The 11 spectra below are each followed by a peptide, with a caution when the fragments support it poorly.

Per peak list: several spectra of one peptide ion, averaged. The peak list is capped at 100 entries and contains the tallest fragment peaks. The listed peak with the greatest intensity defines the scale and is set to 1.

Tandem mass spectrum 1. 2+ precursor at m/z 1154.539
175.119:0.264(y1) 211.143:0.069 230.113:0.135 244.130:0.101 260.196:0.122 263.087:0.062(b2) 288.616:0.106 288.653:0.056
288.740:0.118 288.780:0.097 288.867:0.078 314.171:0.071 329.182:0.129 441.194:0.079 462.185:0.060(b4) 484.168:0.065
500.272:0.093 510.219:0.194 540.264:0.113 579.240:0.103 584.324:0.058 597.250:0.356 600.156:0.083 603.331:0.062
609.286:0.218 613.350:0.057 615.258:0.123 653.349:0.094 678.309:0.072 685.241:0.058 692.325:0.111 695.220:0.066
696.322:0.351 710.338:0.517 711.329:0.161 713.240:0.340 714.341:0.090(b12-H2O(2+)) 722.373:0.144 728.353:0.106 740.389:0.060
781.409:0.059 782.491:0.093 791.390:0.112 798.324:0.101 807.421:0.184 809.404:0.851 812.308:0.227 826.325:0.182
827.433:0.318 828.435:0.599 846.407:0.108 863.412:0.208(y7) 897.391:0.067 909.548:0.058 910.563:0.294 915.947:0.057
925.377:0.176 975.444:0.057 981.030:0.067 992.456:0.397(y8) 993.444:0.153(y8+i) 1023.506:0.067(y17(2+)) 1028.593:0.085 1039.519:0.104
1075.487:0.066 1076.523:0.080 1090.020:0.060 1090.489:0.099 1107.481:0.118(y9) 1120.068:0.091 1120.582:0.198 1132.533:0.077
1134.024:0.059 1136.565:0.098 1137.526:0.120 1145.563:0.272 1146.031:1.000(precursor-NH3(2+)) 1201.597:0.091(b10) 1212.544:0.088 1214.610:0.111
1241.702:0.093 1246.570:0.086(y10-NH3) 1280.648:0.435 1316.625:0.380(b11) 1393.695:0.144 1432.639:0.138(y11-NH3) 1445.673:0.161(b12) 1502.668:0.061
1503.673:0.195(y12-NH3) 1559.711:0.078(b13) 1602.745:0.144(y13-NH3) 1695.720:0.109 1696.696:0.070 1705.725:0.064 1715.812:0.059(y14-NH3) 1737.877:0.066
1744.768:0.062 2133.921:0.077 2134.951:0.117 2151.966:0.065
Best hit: MMAQNIVAWRDENGQFQNR
Estimated probability: 0.99

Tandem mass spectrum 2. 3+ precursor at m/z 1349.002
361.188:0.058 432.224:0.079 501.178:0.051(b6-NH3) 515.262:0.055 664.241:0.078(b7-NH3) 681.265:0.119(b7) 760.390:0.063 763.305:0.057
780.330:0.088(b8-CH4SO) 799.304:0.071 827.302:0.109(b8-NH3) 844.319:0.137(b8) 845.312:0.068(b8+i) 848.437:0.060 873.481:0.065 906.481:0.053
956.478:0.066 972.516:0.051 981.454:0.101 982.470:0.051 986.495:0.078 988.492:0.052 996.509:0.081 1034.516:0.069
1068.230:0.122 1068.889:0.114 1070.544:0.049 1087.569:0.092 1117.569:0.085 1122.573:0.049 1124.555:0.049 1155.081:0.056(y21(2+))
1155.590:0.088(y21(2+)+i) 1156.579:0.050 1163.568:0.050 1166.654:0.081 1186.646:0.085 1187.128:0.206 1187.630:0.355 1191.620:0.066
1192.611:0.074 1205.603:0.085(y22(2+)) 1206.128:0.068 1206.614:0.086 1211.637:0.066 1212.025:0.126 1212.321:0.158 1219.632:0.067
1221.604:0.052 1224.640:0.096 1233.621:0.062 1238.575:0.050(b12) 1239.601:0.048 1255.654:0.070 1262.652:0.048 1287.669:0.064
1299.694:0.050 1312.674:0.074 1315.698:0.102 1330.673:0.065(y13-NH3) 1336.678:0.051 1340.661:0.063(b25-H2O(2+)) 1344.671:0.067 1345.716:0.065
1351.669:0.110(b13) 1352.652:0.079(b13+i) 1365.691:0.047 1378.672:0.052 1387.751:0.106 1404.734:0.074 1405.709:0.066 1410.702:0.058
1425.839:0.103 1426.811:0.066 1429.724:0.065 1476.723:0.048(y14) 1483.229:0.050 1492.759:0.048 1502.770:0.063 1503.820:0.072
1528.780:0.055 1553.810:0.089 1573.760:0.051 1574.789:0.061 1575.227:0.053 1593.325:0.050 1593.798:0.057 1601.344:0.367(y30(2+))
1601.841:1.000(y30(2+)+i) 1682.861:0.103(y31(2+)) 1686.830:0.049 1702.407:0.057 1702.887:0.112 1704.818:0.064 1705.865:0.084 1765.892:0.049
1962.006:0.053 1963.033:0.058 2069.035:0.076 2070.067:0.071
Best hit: M[+15.9949]AGAGNYYPPTVLANVTPEMTAFREEMFGPVAAITIAK
Estimated probability: 0.60

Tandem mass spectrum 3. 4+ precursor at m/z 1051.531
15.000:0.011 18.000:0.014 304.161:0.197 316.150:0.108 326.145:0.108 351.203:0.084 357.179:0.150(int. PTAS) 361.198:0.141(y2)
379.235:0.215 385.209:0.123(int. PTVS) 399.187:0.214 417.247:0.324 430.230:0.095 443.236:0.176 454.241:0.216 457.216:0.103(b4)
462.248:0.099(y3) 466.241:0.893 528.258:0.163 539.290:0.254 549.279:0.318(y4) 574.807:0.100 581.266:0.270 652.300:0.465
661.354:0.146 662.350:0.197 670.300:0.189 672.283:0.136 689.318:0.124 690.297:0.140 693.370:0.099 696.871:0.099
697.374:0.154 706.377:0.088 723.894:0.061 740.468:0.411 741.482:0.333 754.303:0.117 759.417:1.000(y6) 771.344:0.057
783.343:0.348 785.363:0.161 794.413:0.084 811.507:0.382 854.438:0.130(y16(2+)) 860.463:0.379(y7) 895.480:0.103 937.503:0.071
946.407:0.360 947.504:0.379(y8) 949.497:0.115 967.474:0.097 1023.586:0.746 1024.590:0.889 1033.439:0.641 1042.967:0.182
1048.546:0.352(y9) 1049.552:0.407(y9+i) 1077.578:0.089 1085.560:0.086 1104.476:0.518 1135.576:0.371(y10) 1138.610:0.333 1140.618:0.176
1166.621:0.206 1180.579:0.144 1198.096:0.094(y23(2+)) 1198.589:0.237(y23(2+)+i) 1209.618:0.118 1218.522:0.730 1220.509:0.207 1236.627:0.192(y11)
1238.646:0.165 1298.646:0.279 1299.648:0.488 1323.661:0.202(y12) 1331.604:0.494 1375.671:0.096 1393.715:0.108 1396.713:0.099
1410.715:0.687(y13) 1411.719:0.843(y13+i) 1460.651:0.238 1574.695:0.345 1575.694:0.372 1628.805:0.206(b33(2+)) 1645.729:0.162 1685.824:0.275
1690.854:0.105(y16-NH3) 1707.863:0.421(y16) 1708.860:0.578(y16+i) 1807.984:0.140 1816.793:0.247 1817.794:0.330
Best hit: MLPN[+0.9840]N[+0.9840]KPAATTVTAPVTVPTASTTEPTVSSTSTSTPISTWR
Estimated probability: 0.90

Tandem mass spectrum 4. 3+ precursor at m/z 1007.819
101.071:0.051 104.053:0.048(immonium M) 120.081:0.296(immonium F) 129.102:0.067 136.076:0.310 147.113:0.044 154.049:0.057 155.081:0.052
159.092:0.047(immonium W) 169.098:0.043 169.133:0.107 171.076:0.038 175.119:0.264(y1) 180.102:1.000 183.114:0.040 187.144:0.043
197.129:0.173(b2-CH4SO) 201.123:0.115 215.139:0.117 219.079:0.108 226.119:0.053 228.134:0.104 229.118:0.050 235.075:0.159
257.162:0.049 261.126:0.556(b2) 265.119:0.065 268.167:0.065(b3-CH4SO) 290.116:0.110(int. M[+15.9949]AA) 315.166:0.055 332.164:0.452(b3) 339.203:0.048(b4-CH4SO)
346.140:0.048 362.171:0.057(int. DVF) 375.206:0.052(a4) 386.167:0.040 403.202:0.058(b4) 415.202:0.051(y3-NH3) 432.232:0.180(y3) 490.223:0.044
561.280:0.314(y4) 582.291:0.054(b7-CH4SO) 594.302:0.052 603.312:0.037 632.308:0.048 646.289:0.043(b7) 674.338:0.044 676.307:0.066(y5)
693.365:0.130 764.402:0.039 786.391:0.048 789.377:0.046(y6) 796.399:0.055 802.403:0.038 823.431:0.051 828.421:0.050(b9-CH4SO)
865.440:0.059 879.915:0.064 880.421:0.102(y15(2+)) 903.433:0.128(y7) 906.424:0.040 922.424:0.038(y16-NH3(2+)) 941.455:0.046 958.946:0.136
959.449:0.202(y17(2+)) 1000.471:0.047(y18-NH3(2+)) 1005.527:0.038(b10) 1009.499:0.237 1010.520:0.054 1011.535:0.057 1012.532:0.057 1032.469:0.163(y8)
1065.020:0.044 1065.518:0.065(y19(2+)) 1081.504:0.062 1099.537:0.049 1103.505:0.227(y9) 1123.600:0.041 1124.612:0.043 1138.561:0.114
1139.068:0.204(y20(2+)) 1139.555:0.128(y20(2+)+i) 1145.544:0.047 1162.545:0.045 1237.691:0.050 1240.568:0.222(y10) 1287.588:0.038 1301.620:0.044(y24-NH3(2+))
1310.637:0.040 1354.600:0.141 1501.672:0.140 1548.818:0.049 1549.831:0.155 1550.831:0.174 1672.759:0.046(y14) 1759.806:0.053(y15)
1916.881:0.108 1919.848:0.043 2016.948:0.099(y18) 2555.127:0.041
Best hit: LM[+15.9949]AAGADVFIVGTSGLFN[+0.9840]HAENIDEAWR
Estimated probability: 0.99

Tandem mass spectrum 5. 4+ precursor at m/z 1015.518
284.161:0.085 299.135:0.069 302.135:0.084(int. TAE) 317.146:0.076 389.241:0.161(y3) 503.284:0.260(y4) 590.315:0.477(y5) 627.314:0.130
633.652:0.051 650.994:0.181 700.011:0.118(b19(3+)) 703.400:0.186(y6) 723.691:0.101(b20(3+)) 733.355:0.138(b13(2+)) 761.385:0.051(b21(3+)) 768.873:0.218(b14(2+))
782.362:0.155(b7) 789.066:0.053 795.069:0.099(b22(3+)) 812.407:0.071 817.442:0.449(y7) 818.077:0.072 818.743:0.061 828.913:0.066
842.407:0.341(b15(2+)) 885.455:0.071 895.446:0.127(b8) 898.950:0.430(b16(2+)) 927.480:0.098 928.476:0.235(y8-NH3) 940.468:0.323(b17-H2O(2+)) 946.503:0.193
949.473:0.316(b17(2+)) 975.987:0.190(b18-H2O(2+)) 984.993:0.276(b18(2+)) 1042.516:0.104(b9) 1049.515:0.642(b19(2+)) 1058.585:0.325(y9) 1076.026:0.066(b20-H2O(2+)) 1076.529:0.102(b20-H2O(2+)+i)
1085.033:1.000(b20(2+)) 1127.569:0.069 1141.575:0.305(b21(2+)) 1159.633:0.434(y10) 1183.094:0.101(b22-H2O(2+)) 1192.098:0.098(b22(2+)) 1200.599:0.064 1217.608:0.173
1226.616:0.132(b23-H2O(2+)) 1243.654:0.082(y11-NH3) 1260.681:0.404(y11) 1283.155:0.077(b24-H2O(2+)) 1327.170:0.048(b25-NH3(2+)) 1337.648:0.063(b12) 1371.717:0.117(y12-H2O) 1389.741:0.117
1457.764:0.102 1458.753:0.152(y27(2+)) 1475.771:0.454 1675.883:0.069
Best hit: LSAC[+57.0215]HNVLFTGHQAFLTAEALTSISQ[+0.9840]TTLQNLSNLEK
Estimated probability: 0.98

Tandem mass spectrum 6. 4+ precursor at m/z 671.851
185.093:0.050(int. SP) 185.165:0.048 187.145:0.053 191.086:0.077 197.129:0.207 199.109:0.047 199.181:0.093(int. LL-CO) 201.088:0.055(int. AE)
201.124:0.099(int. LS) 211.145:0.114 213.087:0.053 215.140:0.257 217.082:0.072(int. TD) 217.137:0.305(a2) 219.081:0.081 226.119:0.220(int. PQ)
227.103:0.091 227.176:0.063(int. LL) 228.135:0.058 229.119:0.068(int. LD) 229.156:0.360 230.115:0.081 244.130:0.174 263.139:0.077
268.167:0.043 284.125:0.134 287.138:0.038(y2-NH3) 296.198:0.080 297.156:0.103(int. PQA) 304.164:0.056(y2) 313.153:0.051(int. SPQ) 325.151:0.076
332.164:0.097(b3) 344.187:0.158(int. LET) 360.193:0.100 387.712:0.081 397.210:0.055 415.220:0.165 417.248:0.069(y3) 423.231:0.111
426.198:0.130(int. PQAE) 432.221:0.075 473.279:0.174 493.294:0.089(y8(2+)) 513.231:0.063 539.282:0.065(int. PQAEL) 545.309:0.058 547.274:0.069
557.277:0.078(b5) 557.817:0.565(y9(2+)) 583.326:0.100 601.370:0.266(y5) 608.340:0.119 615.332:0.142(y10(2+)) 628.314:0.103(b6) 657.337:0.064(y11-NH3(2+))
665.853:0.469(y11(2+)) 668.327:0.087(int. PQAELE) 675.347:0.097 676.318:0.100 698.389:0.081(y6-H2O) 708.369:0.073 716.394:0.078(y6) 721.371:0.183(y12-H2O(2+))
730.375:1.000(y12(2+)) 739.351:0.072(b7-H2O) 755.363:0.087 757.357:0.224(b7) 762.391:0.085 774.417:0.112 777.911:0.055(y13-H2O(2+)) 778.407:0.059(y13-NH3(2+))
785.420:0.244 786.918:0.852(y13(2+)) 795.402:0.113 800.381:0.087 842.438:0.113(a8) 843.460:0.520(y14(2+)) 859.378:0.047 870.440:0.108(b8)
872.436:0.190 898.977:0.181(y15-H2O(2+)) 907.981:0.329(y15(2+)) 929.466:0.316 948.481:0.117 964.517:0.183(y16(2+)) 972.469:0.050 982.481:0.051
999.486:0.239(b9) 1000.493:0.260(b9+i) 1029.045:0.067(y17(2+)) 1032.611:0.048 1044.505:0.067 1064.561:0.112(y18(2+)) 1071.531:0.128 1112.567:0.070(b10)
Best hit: MLSPQAELELLETDERLDALLER
Estimated probability: 0.99

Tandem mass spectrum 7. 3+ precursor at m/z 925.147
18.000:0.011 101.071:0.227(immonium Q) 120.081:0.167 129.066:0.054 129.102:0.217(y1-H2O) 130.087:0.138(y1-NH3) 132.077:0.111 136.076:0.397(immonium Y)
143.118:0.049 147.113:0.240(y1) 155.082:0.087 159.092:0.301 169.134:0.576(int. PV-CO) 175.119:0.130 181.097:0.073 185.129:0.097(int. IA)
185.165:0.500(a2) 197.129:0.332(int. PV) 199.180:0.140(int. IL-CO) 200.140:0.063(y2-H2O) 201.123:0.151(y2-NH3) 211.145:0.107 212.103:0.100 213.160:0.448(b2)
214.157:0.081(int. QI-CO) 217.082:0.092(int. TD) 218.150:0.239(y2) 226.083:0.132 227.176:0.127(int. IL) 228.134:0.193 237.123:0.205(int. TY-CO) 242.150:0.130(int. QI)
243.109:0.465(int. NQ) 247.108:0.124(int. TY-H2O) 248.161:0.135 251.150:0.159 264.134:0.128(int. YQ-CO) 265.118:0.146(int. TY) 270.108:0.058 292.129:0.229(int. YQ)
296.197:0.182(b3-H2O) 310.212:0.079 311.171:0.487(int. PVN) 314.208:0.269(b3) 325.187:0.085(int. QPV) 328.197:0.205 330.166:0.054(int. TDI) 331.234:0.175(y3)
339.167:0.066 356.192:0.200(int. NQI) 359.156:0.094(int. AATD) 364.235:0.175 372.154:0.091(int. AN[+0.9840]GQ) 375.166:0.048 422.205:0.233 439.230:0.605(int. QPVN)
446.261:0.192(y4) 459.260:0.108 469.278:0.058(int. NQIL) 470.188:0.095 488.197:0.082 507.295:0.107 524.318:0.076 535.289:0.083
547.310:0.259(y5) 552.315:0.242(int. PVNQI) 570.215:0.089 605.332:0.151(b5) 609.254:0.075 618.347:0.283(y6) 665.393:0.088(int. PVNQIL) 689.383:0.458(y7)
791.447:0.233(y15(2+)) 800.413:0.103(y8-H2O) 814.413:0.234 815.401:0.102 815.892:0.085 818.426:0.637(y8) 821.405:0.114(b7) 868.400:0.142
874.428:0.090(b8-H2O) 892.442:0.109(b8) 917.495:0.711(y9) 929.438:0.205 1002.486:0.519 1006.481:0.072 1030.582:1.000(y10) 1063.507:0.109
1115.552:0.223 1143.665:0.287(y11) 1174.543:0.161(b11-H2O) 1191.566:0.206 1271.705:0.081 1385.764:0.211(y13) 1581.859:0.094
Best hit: LVTYQTDAN[+0.9840]GQPVNQILVEAATDIAK
Estimated probability: 0.80
Next best: LVTYQTDANGQPVN[+0.9840]QILVEAATDIAK, 0.20
The site of the modification is ambiguous.

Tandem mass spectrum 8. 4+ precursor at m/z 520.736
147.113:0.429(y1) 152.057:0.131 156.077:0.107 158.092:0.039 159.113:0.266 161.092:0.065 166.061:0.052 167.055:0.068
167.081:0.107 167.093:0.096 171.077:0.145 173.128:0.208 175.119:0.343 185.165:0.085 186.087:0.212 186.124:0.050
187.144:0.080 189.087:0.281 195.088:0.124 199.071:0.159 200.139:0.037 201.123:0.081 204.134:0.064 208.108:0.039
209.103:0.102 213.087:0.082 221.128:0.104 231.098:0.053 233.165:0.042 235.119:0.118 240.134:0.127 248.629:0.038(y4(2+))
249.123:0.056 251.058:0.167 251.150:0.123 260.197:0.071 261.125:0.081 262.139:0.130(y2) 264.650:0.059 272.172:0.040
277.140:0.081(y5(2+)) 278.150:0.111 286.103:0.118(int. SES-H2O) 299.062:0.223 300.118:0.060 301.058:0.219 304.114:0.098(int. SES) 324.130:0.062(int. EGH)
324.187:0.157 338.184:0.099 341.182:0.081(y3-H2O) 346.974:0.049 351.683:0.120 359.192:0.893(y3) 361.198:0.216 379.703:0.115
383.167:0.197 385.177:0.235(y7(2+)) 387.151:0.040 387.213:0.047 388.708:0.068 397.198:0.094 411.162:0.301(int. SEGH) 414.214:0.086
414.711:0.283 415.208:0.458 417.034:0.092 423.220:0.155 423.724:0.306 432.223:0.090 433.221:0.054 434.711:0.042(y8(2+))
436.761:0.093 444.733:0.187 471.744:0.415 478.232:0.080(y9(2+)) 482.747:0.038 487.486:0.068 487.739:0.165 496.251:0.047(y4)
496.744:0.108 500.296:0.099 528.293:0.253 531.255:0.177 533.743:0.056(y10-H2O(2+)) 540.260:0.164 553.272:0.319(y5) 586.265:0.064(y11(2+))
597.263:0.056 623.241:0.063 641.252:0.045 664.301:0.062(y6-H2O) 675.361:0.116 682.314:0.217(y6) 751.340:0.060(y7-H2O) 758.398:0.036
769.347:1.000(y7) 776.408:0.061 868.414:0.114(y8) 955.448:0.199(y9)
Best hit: MAKHLFT[+79.9663]SESVSEGHPDK
Estimated probability: 0.90
Next best: MAKHLFTS[+79.9663]ESVSEGHPDK, 0.05
The site of the modification is ambiguous.

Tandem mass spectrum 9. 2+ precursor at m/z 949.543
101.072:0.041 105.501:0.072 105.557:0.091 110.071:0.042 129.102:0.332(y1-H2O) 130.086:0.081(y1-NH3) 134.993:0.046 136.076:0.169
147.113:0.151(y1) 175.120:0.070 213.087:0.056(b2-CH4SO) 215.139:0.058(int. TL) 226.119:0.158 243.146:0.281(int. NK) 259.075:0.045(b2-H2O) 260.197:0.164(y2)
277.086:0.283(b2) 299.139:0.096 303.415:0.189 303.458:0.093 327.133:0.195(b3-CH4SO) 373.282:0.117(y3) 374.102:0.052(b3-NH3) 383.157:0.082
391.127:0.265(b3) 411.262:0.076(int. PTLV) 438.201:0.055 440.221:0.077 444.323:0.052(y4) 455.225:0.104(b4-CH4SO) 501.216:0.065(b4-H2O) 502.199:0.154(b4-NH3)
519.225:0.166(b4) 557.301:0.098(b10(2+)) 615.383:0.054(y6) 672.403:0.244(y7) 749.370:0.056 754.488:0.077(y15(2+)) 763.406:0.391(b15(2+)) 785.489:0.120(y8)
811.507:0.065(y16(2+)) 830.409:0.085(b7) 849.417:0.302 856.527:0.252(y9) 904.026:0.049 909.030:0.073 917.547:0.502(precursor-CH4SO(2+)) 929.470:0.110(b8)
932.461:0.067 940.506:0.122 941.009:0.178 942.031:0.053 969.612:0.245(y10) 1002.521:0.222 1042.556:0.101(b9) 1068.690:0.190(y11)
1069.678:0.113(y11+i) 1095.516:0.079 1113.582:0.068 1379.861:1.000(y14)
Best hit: M[+15.9949]ENKPTLVIALGGNALLK
Estimated probability: 0.99

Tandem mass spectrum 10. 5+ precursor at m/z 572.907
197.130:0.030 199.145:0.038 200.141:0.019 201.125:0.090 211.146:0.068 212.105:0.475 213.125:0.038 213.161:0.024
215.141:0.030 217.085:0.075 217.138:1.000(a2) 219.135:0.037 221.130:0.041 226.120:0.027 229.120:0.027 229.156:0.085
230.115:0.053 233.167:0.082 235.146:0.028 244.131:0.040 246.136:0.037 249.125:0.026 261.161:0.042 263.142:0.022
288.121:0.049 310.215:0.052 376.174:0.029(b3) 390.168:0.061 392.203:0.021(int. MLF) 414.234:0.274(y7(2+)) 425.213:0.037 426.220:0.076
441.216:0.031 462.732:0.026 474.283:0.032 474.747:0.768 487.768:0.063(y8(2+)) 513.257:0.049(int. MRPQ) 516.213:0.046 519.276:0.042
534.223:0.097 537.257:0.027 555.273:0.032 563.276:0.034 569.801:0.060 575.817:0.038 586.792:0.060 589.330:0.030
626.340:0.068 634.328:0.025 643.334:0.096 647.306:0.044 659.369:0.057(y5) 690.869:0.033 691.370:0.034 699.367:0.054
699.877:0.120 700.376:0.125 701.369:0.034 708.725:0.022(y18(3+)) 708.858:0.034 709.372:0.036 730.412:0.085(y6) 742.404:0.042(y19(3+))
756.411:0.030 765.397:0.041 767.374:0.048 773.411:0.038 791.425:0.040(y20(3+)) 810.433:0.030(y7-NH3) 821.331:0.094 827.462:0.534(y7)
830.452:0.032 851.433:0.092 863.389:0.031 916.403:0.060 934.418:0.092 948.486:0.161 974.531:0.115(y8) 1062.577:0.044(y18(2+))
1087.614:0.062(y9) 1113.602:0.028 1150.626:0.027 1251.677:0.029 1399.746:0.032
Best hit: MIMLFTN[+0.9840]SHTIRDVILFPAMRPQK
Estimated probability: 0.90

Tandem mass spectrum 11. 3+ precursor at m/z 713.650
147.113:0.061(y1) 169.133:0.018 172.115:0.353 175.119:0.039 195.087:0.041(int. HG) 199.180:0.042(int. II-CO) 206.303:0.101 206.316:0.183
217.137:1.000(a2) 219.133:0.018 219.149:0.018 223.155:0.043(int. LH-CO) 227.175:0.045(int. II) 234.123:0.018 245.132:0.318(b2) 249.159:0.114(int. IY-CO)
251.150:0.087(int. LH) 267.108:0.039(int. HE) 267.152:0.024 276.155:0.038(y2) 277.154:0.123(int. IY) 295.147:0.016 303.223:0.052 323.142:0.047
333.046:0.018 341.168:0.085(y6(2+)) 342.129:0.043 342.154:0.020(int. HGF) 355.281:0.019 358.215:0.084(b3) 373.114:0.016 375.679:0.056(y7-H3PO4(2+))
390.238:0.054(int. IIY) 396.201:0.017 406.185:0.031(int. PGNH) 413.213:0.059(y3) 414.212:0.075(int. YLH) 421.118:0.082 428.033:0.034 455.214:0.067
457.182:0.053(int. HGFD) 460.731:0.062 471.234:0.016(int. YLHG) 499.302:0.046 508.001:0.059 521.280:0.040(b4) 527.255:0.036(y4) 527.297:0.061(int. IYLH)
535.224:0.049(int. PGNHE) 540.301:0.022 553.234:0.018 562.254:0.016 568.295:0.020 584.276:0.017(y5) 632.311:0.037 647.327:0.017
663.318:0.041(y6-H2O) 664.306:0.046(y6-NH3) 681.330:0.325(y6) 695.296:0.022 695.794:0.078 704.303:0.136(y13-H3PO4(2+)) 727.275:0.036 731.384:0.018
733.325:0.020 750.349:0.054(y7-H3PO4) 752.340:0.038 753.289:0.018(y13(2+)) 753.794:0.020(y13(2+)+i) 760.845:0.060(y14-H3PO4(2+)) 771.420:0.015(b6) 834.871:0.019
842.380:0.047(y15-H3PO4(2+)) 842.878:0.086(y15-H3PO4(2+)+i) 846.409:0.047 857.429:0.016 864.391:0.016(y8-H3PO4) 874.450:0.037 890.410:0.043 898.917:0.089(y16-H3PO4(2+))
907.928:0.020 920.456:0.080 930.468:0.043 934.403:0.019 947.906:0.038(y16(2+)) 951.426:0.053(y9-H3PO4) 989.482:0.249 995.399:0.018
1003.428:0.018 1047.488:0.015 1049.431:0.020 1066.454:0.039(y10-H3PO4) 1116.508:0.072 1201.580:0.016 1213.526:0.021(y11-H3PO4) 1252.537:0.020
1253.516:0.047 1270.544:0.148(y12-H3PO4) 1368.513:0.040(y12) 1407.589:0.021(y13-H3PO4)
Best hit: MIIYLHGFDSNS[+79.9663]PGNHEK
Estimated probability: 0.99

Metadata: Origin (species): Escherichia coli. Fragmentation: HCD.